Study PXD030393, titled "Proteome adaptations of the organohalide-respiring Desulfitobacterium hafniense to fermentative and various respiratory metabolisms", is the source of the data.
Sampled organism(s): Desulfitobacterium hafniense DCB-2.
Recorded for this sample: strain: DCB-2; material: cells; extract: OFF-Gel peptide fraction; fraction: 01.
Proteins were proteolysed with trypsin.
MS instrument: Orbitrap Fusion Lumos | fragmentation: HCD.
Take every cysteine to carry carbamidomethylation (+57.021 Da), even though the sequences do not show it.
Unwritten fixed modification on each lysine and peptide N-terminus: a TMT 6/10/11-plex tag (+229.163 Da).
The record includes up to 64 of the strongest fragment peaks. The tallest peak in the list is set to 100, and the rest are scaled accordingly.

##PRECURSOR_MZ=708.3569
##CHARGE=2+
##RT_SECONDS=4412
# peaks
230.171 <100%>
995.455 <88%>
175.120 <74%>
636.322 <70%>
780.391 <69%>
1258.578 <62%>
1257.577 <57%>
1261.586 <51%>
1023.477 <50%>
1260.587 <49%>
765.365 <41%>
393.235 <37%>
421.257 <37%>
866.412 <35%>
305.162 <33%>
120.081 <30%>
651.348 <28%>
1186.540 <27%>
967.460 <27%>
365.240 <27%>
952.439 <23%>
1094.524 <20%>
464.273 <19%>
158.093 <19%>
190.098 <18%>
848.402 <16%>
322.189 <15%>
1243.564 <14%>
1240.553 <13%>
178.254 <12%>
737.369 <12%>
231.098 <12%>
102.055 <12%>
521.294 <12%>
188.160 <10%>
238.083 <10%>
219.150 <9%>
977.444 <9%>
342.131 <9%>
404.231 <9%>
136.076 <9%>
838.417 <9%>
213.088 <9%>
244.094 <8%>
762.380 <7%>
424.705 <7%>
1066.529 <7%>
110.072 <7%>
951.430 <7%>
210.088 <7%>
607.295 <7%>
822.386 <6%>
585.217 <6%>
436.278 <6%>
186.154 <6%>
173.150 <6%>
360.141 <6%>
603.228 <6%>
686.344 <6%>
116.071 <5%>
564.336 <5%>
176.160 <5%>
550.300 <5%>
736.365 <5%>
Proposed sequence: YAGDQ[Deamidated]TEVFR
Match probability: 99%
Other candidates: -
Elemental formula: C60[13C]4H95N14[15N]O21
Error: +4.3 ppm
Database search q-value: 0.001
Protein: Rubrerythrin (Dhaf_0382, B8G1S6)
Stretches of unproven order: none
Marked peaks: 102.055 imm(E) | 120.081 imm(F) | 136.076 imm(Y) | 158.093 y1-NH3 | 175.120 y1 | 213.088 int Q[Deamidated]T-H2O | 230.171 tag ion | 231.098 int Q[Deamidated]T | 244.094 int AGD | 305.162 y2-NH3 | 322.189 y2 | 342.131 int Q[Deamidated]TE-H2O | 360.141 int Q[Deamidated]TE | 365.240 a1 | 393.235 b1 | 404.231 y3-NH3 | 421.257 y3 | 436.278 a2 | 464.273 b2 | 521.294 b3 | 550.300 y4 | 636.322 b4 | 651.348 y5 | 737.369 a5 | 762.380 y6-H2O | 765.365 b5 | 780.391 y6 | 838.417 a6 | 848.402 b6-H2O | 866.412 b6 | 952.439 y8 | 967.460 a7 | 977.444 b7-H2O | 995.455 b7 | 1023.477 y9 | 1066.529 a8 | 1094.524 b8